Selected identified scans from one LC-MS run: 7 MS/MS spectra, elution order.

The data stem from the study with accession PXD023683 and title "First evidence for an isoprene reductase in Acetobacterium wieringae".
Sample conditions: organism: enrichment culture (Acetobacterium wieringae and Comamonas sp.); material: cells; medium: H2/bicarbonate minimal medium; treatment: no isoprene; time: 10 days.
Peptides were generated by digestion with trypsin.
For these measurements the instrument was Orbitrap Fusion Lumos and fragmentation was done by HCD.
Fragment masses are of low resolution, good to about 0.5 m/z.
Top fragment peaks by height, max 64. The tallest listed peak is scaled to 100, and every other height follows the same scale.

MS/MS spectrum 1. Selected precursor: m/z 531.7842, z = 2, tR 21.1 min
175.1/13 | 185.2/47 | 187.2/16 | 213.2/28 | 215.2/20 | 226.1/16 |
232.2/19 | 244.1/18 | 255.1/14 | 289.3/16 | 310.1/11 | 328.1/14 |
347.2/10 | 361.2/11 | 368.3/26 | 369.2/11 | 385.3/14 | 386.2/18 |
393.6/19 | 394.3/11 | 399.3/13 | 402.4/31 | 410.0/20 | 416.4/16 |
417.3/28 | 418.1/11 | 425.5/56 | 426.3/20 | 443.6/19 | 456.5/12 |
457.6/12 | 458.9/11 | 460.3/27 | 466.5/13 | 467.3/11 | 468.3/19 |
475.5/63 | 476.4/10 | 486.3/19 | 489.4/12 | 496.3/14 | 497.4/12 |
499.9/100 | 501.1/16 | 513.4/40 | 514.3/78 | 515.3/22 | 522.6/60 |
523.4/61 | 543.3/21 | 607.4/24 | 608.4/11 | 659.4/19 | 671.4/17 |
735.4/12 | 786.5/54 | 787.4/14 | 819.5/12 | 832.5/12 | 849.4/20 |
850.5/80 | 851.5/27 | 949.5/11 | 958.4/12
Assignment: IVDKM[+15.9949]VEGR, very high, 99%
Share of listed intensity explained: 32% | Order taken from the database: none
Matched peaks:
850.5,y7
475.5,y8^2+
522.6,precursor-18^2+
185.2,a2
213.2,b2
851.5,y7 iso1
460.3,y4
368.3,y6^2+
607.4,y5
215.2,y2-17
232.2,y2
175.1,y1
735.4,y6
456.5,b4
949.5,y8
361.2,y3
608.4,y5 iso1

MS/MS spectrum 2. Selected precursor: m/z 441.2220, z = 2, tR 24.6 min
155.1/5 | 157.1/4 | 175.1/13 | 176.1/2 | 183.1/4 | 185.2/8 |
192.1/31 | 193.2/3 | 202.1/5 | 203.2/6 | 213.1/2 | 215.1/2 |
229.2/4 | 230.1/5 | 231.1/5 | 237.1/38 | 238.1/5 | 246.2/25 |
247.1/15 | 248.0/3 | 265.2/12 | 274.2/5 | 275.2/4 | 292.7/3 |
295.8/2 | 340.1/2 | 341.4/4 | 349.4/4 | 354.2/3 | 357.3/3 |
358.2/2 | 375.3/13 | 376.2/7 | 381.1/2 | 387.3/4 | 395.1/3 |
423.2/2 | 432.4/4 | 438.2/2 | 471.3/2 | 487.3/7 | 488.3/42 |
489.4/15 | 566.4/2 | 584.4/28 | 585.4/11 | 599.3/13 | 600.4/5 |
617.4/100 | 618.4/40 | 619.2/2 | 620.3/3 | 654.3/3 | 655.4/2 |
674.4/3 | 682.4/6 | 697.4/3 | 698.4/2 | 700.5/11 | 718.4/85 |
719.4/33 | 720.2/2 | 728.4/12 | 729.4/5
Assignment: YTELEAR, very high, 99%
Share of listed intensity explained: 64% | Order taken from the database: none
Matched peaks:
617.4,y5
718.4,y6
488.3,y4
618.4,y5 iso1
237.1,a2
719.4,y6 iso1
246.2,y2
489.4,y4 iso1
375.3,y3
175.1,y1
599.3,y5-18
265.2,b2
700.5,y6-18
229.2,y2-17
357.3,y3-18
471.3,y4-17

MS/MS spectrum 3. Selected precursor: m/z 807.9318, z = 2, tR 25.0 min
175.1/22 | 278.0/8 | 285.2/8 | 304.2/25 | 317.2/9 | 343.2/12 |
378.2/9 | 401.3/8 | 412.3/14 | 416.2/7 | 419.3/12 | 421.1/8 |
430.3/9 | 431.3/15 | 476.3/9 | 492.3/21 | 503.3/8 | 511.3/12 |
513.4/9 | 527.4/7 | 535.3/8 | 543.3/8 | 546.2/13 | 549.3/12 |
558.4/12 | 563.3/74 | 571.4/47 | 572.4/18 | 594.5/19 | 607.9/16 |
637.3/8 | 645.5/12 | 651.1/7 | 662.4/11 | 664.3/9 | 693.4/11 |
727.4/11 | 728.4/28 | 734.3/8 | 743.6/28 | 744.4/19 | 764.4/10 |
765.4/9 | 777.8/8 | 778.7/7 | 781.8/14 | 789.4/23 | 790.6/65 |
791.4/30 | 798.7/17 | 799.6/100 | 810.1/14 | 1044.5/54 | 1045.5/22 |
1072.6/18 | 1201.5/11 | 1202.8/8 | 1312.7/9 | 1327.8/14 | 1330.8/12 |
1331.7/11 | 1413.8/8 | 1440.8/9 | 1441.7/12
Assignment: KREEQGSNDVAIIR, very high, 99%
Share of listed intensity explained: 36% | Order taken from the database: K1-R2, Q5-G6, S7-D9, V10-A11
Matched peaks:
563.3,b10-18^2+
1044.5,b9
571.4,y5
728.4,b6
1045.5,b9 iso1
175.1,y1
1072.6,y10
572.4,y5 iso1
607.9,b11^2+
1327.8,b12
1330.8,y12
1331.7,y12 iso1
1201.5,y11
664.3,b12^2+
1440.8,b13
543.3,b4
285.2,b2
401.3,y3

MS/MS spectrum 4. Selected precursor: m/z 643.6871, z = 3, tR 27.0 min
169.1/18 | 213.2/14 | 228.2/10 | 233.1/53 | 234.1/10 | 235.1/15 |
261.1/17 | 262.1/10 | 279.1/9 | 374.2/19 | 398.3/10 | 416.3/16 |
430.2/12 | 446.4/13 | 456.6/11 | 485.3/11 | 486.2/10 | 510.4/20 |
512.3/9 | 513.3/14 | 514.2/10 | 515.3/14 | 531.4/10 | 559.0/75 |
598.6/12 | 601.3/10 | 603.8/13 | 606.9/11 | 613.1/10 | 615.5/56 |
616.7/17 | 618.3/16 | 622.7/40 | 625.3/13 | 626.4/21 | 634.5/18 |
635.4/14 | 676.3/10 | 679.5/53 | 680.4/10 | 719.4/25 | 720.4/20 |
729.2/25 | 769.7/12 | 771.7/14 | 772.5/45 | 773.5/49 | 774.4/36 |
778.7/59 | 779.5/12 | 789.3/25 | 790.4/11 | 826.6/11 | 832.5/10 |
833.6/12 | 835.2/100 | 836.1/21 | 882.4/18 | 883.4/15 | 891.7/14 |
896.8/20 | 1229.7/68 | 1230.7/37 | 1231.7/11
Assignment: M[+15.9949]IIVVKPNTKEEDIQR, very high, 99%
Share of listed intensity explained: 43% | Order taken from the database: P7-N8, T9-K10, I14-R16
Matched peaks:
835.2,y14^2+
1229.7,y10
778.7,y13^2+
615.5,y10^2+
233.1,a2
679.5,y11^2+
1230.7,y10 iso1
789.3,y6
729.2,y12^2+
626.4,b11-18^2+
374.2,b3
261.1,b2
416.3,y3
891.7,y15^2+
456.6,b8^2+
790.4,y6 iso1
398.3,y3-18
531.4,y4

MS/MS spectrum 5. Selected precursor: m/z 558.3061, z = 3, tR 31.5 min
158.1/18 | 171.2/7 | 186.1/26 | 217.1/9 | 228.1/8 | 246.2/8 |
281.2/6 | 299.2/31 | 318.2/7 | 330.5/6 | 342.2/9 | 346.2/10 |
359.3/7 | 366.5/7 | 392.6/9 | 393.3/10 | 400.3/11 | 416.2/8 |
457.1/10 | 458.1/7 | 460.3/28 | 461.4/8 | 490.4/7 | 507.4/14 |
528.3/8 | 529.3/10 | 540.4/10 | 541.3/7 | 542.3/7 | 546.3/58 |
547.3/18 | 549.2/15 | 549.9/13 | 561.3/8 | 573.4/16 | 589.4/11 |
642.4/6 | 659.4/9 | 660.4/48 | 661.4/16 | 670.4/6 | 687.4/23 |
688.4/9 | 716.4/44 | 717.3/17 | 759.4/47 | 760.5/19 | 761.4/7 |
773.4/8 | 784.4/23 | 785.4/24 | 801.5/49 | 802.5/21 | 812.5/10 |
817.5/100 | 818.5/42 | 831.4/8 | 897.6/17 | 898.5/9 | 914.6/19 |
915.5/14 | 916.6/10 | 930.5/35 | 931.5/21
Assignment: TKEMVAVLNNINAQK, very high, 99%
Share of listed intensity explained: 38% | Order taken from the database: T1-E3, A13-K15
Matched peaks:
801.5,y7
660.4,b6
759.4,b7
460.3,y4
687.4,y6
802.5,y7 iso1
914.6,y8
760.5,b7 iso1
897.6,y8-17
573.4,y5
661.4,b6 iso1
507.4,y9^2+
915.5,y8 iso1
589.4,b5
346.2,y3
688.4,y6 iso1
342.2,b3-17
898.5,y8-17 iso1
561.3,a5
461.4,y4 iso1
359.3,b3
490.4,b4
670.4,y6-17
642.4,b6-18

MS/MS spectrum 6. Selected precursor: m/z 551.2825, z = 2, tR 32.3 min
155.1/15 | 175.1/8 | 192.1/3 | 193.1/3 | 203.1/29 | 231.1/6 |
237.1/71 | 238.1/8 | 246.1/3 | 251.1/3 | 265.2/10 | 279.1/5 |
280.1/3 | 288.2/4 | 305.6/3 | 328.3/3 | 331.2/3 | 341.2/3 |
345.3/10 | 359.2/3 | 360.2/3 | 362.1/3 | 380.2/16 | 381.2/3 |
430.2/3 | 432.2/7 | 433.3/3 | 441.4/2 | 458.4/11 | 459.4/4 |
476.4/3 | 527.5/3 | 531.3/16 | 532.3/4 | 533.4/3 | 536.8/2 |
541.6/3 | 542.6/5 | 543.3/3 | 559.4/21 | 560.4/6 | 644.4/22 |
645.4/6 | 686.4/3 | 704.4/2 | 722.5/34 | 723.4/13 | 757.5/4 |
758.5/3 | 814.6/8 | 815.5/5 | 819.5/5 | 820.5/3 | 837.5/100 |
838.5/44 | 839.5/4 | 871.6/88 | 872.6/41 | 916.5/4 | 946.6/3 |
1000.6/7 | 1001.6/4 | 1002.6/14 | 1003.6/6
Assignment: TYDYTIGLR, very high, 99%
Share of listed intensity explained: 57% | Order taken from the database: none
Matched peaks:
837.5,y7
237.1,a2
838.5,y7 iso1
722.5,y6
644.4,b5
559.4,y5
380.2,b3
723.4,y6 iso1
458.4,y4
345.3,y3
265.2,b2
814.6,b7
175.1,y1
1000.6,y8
645.4,b5 iso1
560.4,y5 iso1
815.5,b7 iso1
819.5,y7-18
1001.6,y8 iso1
459.4,y4 iso1
288.2,y2
362.1,b3-18
381.2,b3 iso1
328.3,y3-17
704.4,y6-18
441.4,y4-17

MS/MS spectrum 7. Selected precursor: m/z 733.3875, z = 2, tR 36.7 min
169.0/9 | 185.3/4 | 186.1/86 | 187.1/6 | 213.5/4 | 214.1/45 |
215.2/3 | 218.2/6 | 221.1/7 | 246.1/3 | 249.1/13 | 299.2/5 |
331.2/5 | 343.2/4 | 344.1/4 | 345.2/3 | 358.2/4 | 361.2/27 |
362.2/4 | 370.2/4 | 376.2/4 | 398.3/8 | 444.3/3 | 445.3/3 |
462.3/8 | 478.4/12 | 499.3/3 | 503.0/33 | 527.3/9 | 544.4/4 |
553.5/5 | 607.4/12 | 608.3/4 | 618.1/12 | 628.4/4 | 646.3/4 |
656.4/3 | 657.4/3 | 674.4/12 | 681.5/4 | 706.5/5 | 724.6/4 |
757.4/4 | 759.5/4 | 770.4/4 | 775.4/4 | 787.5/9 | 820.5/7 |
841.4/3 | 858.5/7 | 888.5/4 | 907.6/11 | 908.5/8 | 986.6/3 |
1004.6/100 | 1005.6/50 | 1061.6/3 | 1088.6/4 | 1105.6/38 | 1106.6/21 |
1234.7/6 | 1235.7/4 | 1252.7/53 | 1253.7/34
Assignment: NVFTPSNVEFLAK, very high, 99%
Share of listed intensity explained: 79% | Order taken from the database: N1-V2, A12-K13
Matched peaks:
1004.6,y9
186.1,a2
1252.7,y11
1005.6,y9 iso1
214.1,b2
1105.6,y10
1253.7,y11 iso1
503.0,y9^2+
361.2,b3
1106.6,y10 iso1
478.4,y4
618.1,y11-18^2+
607.4,y5
907.6,y8
462.3,b4
908.5,y8 iso1
820.5,y7
1234.7,y11-18
218.2,y2
331.2,y3
553.5,y10^2+
706.5,y6
343.2,b3-18
646.3,b6
1088.6,y10-17
628.4,b6-18
608.3,y5 iso1
724.6,precursor-18^2+
362.2,b3 iso1
986.6,y9-18
445.3,b4-17
841.4,b8-18
444.3,b4-18